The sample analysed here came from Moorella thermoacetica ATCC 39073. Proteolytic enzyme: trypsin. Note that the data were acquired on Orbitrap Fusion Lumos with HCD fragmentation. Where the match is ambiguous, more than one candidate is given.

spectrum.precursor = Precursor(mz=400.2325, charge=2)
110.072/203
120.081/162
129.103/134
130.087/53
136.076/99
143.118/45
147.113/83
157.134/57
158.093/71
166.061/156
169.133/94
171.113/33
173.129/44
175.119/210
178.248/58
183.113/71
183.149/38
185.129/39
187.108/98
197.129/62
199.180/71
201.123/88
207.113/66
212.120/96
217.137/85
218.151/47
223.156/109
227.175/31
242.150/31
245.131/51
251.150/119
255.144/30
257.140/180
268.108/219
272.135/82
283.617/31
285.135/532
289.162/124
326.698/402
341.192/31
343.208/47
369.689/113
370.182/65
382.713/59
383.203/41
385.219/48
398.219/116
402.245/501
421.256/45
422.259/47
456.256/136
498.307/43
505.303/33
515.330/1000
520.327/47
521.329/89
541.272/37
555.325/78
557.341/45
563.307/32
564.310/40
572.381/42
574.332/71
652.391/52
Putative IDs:
1. FHLLGGR | high
Explained intensity: 59% | Bonds covered: 5 of 6 | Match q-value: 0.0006 | Peptide ends: one end was not made by the enzyme | Order not fixed by the main ion series: none
Matched peaks:
110.072/203 "imm(H)"
120.081/162 "imm(F)"
129.103/134 "unassigned"
130.087/53 "unassigned"
136.076/99 "unassigned"
143.118/45 "int. LG-CO"
147.113/83 "unassigned"
157.134/57 "unassigned"
158.093/71 "y1-NH3"
166.061/156 "unassigned"
169.133/94 "unassigned"
171.113/33 "int. LG"
173.129/44 "unassigned"
175.119/210 "y1"
178.248/58 "unassigned"
183.113/71 "unassigned"
183.149/38 "unassigned"
185.129/39 "unassigned"
187.108/98 "unassigned"
197.129/62 "unassigned"
199.180/71 "int. LL-CO"
201.123/88 "unassigned"
207.113/66 "unassigned"
212.120/96 "unassigned"
217.137/85 "unassigned"
218.151/47 "unassigned"
223.156/109 "int. HL-CO"
227.175/31 "int. LL"
242.150/31 "unassigned"
245.131/51 "unassigned"
251.150/119 "int. HL"
255.144/30 "unassigned"
257.140/180 "a2"
268.108/219 "unassigned"
272.135/82 "y3-NH3"
283.617/31 "unassigned"
285.135/532 "b2"
289.162/124 "y3"
326.698/402 "y6++"
341.192/31 "unassigned"
343.208/47 "unassigned"
369.689/113 "unassigned"
370.182/65 "unassigned"
382.713/59 "unassigned"
383.203/41 "unassigned"
385.219/48 "y4-NH3"
398.219/116 "b3"
402.245/501 "y4"
421.256/45 "int. HLLG"
422.259/47 "unassigned"
456.256/136 "unassigned"
498.307/43 "y5-NH3"
505.303/33 "unassigned"
515.330/1000 "y5"
520.327/47 "unassigned"
521.329/89 "unassigned"
541.272/37 "unassigned"
555.325/78 "unassigned"
557.341/45 "unassigned"
563.307/32 "unassigned"
564.310/40 "unassigned"
572.381/42 "unassigned"
574.332/71 "unassigned"
652.391/52 "y6"